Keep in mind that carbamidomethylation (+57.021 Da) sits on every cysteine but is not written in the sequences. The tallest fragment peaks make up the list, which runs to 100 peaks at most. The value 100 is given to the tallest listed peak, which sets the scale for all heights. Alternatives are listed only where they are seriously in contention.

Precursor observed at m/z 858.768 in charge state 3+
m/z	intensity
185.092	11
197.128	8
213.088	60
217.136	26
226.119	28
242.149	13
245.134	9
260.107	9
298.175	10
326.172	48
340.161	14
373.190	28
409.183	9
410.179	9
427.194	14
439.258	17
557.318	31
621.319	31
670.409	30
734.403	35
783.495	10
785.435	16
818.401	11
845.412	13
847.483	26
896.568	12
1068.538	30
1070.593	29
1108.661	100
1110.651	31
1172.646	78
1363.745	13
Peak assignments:
621.319  y4
734.403  y5
847.483  y6
1172.646  y9
245.134  b2
373.190  b3
845.412  b7
557.318  y4-CH4SO
670.409  y5-CH4SO
896.568  y7-CH4SO
1108.661  y9-CH4SO
217.136  a2
326.172  int PDI
340.161  int PQN
427.194  int PQNS
439.258  int PDII
Assignment: LMQLTEEPQNSMPDIIIWM[Oxidation]IR
Chance of being right: 90%
Modified residues: oxidation on M19; Molecular formula: C113H184N28O34S3; Matched intensity: 63%; Bond coverage: 7 of 20; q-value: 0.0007; Organism: Mus musculus; Observed mass: 2573.282 Da

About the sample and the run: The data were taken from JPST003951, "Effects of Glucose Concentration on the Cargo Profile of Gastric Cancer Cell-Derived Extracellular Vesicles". Organism of origin: Mus musculus. Conditions of this sample: strain: GAN-KP gastric cancer cells; material: extracellular vesicles from conditioned medium. The proteins had been digested by trypsin. Instrument of acquisition: Q Exactive.